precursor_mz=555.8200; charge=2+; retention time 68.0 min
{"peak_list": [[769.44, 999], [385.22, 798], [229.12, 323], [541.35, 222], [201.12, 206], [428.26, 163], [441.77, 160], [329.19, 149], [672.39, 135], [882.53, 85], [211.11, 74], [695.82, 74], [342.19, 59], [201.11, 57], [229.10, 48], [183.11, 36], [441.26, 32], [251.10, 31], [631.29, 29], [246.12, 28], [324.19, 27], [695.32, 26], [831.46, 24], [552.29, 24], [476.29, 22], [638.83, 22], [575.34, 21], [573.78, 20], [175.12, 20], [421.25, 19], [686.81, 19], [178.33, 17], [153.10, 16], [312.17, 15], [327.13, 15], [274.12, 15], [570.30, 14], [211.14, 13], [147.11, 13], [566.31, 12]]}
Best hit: EVLPMIVPGR [99%]
Modifications: none
Elemental formula: C50H87N13O13S
Calculated monoisotopic mass: 1109.6267 Da
Backbone bonds with an ion: 7 of 9
Precursor neutral mass: 1109.625 Da
Annotation: 769.44 y7, 385.22 y7 2+, 229.12 b2, 541.35 y5, 201.12 a2, 428.26 y4, 441.77 y8 2+, 329.19 y3, 672.39 y6, 882.53 y8, 211.11 b2-H2O, 201.11 internal-PM-CO, 229.10 internal-PM, 441.26 internal-VLPM, 324.19 b3-H2O, 552.29 b5-H2O, 175.12 y1, 421.25 b4-H2O, 312.17 y3-NH3, 570.30 b5, 211.14 internal-LP

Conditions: The study's record names Yarrowia lipolytica and Rhodotorula toruloides. Sample details: strain: IFO0880; material: cells; method: label-free data-dependent acquisition, Orbitrap Fusion Lumos. Protein digestion was performed with trypsin. Fragmentation: HCD.